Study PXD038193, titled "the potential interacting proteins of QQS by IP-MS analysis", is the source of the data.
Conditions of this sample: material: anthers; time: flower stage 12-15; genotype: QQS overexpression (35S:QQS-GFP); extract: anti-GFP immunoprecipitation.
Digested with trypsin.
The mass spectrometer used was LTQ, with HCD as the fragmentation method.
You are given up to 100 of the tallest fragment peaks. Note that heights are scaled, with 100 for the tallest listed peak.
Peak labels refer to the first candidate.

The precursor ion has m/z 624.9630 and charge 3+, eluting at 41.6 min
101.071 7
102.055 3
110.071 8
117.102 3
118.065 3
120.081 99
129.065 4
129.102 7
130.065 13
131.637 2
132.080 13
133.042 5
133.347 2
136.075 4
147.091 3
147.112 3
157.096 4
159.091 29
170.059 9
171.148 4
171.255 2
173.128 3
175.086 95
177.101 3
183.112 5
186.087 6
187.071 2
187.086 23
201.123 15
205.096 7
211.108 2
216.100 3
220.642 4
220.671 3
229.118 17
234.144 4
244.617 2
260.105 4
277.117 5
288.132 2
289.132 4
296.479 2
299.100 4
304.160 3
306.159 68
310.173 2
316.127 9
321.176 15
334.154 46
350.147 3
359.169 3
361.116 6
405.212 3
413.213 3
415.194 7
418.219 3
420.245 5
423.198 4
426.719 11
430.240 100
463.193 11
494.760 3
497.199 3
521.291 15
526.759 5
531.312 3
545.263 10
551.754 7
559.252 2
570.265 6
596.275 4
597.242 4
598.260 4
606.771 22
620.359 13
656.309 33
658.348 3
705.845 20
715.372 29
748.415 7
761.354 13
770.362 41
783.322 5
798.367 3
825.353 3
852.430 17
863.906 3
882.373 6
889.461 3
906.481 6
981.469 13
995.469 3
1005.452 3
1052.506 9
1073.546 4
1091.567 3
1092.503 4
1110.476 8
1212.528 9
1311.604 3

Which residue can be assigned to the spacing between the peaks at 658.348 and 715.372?
Delta = 57.024; match: glycine (G) (residue mass 57.021).

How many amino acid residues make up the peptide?
Peptide length = 16 residues.

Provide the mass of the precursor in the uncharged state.
Result 1871.867 Da; calc: (m/z − 1.00728) × 3.

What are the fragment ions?
430.240 -> y4, 545.263 -> y5 +D, 658.348 -> y6 +I, 715.372 -> y7 +G, 852.430 -> y8 +H, 426.719 -> y8++, 981.469 -> y9 +E, 1052.506 -> y10 +A, 526.759 -> y10++, 1212.528 -> y11 +C(cam), 606.771 -> y11++, 1311.604 -> y12 +V, 656.309 -> y12++, 705.845 -> y13++ +V, 770.362 -> y14++ +E, 334.154 -> b2 +FW, 463.193 -> b3 +E, 413.213 -> y4-NH3, 598.260 -> y11-NH3++, 761.354 -> y14-H2O++, 306.159 -> a2, 201.123 -> int(EV-CO), 211.108 -> int(EV-H2O), 229.118 -> int(EV), 260.105 -> int(VC(cam)), 288.132 -> int(WE-CO), 316.127 -> int(WE), 361.116 -> int(C(cam)AE), 415.194 -> int(WEV), 423.198 -> int(HGID), 102.055 -> Imm-E, 110.071 -> Imm-H, 120.081 -> Imm-F, 133.042 -> Imm-C(cam), 159.091 -> Imm-W

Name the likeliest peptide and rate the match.
  FWEVVC(cam)AEHGIDPTGR	near certain